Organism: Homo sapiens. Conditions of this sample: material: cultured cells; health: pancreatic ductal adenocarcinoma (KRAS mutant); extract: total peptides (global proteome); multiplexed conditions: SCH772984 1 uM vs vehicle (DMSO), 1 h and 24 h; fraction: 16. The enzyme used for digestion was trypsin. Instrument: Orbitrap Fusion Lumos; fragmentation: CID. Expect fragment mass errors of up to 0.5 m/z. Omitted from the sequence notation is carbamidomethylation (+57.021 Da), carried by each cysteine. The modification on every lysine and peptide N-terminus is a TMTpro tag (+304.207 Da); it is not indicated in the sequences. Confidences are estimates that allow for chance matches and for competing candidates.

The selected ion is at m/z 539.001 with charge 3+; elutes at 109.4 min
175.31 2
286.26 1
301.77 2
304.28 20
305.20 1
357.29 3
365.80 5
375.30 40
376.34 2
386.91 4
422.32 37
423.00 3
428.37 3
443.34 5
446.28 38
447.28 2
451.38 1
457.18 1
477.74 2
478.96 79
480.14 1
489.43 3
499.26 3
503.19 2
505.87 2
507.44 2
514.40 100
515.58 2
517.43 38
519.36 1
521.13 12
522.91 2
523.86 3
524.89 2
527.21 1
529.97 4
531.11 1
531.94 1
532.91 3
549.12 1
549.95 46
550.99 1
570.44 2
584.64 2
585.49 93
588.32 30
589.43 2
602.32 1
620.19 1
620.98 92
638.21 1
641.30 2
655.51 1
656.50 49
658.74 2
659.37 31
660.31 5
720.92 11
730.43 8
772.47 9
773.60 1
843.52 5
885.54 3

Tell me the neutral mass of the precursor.
A neutral mass of 1613.981 Da follows from (m/z − 1.00728) × 3.

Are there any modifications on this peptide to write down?
No, none.

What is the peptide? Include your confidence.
{"ALIQILAAAAAER": 0.99}

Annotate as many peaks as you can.
175.31 = y1; 304.28 = y2; 375.30 = y3; 446.28 = y4; 517.43 = y5; 588.32 = y6; 659.37 = y7; 772.47 = y8; 386.91 = y8 2+; 885.54 = y9; 443.34 = y9 2+; 507.44 = y10 2+; 489.43 = b2; 730.43 = b4; 843.52 = b5; 478.96 = b6 2+; 514.40 = b7 2+; 549.95 = b8 2+; 585.49 = b9 2+; 656.50 = b11 2+; 720.92 = b12 2+; 357.29 = y3-H2O; 428.37 = y4-H2O; 499.26 = y5-H2O; 447.28 = y4 iso1; 589.43 = y6 iso1; 660.31 = y7 iso1; 773.60 = y8 iso1

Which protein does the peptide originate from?
Poly(ADP-ribose) glycohydrolase (PARG, Q86W56), residues 883 to 895.

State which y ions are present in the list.
y1, y2, y3, y4, y5, y6, y7, y8, y9 and y10.

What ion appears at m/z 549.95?
Identity of m/z 549.95: b8 2+ - the first 8 residues (ALIQILAA), charge 2+.

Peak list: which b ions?
b2, b4, b5, b6, b7, b8, b9, b11 and b12.